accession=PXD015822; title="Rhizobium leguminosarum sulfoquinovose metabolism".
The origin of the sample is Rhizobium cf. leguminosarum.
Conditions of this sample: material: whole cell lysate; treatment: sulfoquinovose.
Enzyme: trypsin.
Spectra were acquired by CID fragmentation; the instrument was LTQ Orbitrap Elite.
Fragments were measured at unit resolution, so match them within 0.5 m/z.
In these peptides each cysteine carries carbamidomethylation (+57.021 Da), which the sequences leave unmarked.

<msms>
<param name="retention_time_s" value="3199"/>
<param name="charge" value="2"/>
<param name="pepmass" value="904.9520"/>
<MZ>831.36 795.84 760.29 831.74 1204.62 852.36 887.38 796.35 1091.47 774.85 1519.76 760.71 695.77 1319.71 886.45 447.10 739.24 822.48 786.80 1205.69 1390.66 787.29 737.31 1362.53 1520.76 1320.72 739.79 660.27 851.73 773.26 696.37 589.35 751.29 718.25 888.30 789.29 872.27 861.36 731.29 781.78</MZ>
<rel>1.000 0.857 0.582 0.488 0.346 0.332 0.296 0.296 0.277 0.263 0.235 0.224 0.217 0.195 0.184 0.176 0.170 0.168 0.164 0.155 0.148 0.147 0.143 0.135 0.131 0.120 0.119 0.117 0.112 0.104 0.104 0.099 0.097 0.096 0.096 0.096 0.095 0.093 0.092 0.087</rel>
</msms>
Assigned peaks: y7 at 718.25, b10 at 1091.47, b11 at 1204.62, b12 at 1319.71, b12(2+) at 660.27, b13 at 1390.66, b14 at 1519.76, b14(2+) at 760.29, b15(2+) at 795.84, b16(2+) at 831.36, b11 isotope at 1205.69, b12 isotope at 1320.72, b14 isotope at 1520.76
Suggested sequence: LVQAIAHTEQLDAEAAE - 90%
Chemical formula: C77H125N21O29 | Precursor error: -3.2 ppm | Intensity explained: 48% | Backbone bonds with an ion: 7 of 16 | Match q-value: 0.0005 | Source protein: Helix-turn-helix transcriptional regulator (HLI17_00825, A0A7Y2R008) | Protein positions: 118-134